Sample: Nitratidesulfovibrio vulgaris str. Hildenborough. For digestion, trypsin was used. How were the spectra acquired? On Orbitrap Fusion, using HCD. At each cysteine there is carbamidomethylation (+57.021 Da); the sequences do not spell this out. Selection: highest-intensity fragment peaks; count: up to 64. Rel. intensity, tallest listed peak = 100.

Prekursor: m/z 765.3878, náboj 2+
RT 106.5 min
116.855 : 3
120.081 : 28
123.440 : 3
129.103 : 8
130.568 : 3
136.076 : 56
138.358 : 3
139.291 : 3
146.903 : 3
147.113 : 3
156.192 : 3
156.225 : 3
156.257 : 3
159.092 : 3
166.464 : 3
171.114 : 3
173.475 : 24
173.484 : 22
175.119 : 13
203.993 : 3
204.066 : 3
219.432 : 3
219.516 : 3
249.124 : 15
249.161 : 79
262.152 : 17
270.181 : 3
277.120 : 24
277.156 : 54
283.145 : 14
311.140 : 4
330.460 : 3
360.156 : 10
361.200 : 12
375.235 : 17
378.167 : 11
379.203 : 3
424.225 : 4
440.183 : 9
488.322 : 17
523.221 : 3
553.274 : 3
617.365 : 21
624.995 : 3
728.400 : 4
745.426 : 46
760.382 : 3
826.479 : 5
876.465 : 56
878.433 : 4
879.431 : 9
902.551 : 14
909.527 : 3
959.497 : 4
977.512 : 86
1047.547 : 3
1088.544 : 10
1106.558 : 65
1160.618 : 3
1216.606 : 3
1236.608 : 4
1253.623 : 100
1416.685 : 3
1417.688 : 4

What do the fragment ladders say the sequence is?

From precursor m/z 765.3878 and charge 2+, the neutral mass comes to 1528.761 Da.

y series (read from the C-terminus; start 19.018, water plus a proton):
y1 175.119: +156.101 = R
y2 262.152: +87.033 = S
y3 375.235: +113.083 = L/I
y4 488.322: +113.087 = L/I
y5 617.365: +129.043 = E
y6 745.426: +128.061 = Q
y7 876.465: +131.039 = M
y8 977.512: +101.047 = T
y9 1106.558: +129.046 = E
y10 1253.623: +147.065 = F
y11 1416.685: +163.062 = Y
From: last y ion; to: whole peptide (MH+); difference: 113.08 = L/I

For the b series, read from the N-terminus and start from a proton (1.007):
b2 277.156: +276.149 = possibly L/I + Y
b3 424.225: +147.069 = F
b4 553.274: +129.049 = E

Calculated mass 1528.760 Da; matched peptide LYFETMQEILSR. The steps do not tell L from I, so the letters chosen there are not shown by the ladders.

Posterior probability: 99%
Peak labels: 1253.623 [y10], 977.512 [y8], 249.161 [a2], 1106.558 [y9], 136.076 [imm. Y], 876.465 [y7], 277.156 [b2], 745.426 [y6], 120.081 [imm. F], 277.120 [int FE], 617.365 [y5], 262.152 [y2], 375.235 [y3], 488.322 [y4], 249.124 [int FE-CO], 283.145 [int YF-CO], 175.119 [y1], 378.167 [int FET], 1088.544 [y9-H2O], 360.156 [int FET-H2O], 440.183 [int YFE], 311.140 [int YF], 1417.688 [y11 isotope], 424.225 [b3], 728.400 [y6-NH3], 959.497 [y8-H2O], 1236.608 [y10-NH3], 1416.685 [y11], 553.274 [b4]